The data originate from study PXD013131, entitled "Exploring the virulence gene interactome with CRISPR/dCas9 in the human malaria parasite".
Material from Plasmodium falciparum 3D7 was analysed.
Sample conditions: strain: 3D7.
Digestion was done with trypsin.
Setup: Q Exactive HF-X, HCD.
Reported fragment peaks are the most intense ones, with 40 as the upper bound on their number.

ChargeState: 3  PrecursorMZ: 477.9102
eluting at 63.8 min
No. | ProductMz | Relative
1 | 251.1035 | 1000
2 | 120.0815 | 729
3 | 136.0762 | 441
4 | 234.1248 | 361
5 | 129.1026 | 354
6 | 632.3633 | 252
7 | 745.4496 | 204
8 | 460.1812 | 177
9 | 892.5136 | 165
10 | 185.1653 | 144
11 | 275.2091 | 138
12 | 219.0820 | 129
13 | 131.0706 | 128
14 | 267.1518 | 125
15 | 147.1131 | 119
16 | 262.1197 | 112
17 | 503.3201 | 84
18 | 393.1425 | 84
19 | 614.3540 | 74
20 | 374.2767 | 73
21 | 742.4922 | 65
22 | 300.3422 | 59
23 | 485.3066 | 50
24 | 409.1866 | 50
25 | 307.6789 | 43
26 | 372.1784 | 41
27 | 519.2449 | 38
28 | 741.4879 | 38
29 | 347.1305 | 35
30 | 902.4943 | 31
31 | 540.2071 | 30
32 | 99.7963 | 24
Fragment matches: y1+ +K at 147.1131, y2+ +K at 275.2091, y3+ +V at 374.2767, y4+ +E at 503.3201, y5+ +E at 632.3633, y6+ +I at 745.4496, y7+ +F at 892.5136, b3+ +DYN at 393.1425, b4+ +F at 540.2071, y1-H2O+ at 129.1026, y4-H2O+ at 485.3066, y5-H2O+ at 614.3540, y5-H2O++ at 307.6789, a2+ at 251.1035, internal NF-CO at 234.1248, internal NF at 262.1197, internal IEE at 372.1784, internal NFF at 409.1866, internal FIEE at 519.2449, Imm-F at 120.0815, Imm-Y at 136.0762
Peptide call: DYNFFIEEVKK (99%)
Mods: none
Calculated mass: 1430.7082 Da
Explained intensity: 82%
From protein: Acyl-CoA synthetase (PF3D7_0731600, Q8I6Z1)
Location: 715-725
Order not shown by the fragments: D1-N3